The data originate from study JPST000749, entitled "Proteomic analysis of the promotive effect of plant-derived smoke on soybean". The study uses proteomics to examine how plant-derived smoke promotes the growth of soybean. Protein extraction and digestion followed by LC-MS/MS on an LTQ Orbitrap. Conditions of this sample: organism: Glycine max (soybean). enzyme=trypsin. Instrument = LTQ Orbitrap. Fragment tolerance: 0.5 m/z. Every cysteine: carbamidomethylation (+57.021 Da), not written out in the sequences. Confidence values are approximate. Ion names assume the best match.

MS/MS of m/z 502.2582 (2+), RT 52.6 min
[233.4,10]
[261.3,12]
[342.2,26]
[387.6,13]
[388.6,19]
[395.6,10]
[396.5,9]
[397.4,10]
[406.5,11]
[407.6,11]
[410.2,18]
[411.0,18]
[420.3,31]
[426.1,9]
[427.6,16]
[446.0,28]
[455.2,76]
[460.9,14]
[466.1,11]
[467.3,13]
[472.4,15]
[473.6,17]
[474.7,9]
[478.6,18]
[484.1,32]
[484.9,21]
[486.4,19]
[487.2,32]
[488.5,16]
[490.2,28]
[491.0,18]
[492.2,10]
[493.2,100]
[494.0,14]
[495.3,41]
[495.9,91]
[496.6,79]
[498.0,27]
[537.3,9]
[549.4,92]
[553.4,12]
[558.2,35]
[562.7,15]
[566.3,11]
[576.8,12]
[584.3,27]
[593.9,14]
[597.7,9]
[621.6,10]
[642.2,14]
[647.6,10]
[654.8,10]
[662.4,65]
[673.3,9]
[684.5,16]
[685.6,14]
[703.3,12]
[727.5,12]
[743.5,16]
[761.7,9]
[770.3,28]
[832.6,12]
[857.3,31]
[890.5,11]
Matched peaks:
420.3: y3 +WSK
549.4: y4 +E
662.4: y5 +L
890.5: y7 +DL
446.0: y7++
342.2: b3 +[Acetyl]-ADL
455.2: b4 +L
584.3: b5 +E
770.3: b6 +W
857.3: b7 +S
566.3: b5-H2O
493.2: precursor-H2O++
Candidates, best first: {"[Acetyl]-ADLLEWSK": "99%"}
PTMs: acetylation on the N-terminus; Chemical formula: C46H70N10O15; Calculated monoisotopic mass: 1002.5022 Da; Matched intensity: 36%; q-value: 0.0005; Order not fixed by the main ion series: D2-L3